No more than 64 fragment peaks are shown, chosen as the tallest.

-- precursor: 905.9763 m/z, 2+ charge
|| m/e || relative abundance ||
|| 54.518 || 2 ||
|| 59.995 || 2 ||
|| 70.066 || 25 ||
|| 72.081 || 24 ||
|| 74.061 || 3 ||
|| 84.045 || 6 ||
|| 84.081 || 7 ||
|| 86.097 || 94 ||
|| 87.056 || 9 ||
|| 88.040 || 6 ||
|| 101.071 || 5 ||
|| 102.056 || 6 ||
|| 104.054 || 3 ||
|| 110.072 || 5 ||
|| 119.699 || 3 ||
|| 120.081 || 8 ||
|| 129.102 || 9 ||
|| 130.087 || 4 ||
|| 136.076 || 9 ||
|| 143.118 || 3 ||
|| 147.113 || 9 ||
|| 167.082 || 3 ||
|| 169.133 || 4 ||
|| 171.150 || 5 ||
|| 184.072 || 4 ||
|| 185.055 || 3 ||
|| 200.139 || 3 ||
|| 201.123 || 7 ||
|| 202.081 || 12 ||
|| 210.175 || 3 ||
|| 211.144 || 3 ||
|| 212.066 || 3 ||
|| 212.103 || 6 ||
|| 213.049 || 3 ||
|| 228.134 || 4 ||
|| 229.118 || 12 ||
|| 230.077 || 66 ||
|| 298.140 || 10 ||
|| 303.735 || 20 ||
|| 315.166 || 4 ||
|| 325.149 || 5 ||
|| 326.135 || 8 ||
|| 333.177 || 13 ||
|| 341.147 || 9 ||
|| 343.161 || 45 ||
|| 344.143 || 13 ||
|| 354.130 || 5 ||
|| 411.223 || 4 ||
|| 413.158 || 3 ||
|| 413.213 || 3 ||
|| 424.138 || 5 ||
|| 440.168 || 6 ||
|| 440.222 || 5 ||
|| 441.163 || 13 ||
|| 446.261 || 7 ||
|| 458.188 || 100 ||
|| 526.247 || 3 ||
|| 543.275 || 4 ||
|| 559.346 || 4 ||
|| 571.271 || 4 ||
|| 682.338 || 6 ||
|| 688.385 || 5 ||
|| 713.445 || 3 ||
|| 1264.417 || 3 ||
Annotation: [(147.113, "y1"), (333.177, "y3"), (446.261, "y4"), (559.346, "y5"), (688.385, "y6"), (230.077, "b2"), (343.161, "b3"), (458.188, "b4"), (571.271, "b5"), (129.102, "y1-18"), (130.087, "y1-17"), (212.066, "b2-18"), (213.049, "b2-17"), (325.149, "b3-18"), (326.135, "b3-17"), (441.163, "b4-17"), (87.056, "a1"), (202.081, "a2"), (315.166, "a3"), (543.275, "a5"), (201.123, "internal DL-28"), (211.144, "internal IP"), (212.103, "internal PN"), (229.118, "internal DL"), (341.147, "internal PNE"), (344.143, "internal DLD"), (682.338, "internal PNEVLE"), (70.066, "imm. P"), (72.081, "imm. V"), (84.045, "imm. E-18"), (84.081, "imm. K-17"), (86.097, "imm. L/I"), (88.040, "imm. D"), (102.056, "imm. E")]
Candidate sequences:
  NDLDIPNEVLELIGEK [secure]
PTMs: none; Molecular formula: C79H131N19O29; Monoisotopic mass: 1809.9360 Da; Precursor error: +1.1 ppm; Species: Fructobacillus tropaeoli; Residues whose order the peaks leave open: N1-D2, P6-L10, G14-E15

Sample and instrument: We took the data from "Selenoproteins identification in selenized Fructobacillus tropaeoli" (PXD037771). The biological source of the sample is Fructobacillus tropaeoli. The protease here was trypsin. MS instrument: Q Exactive HF | fragmentation: HCD.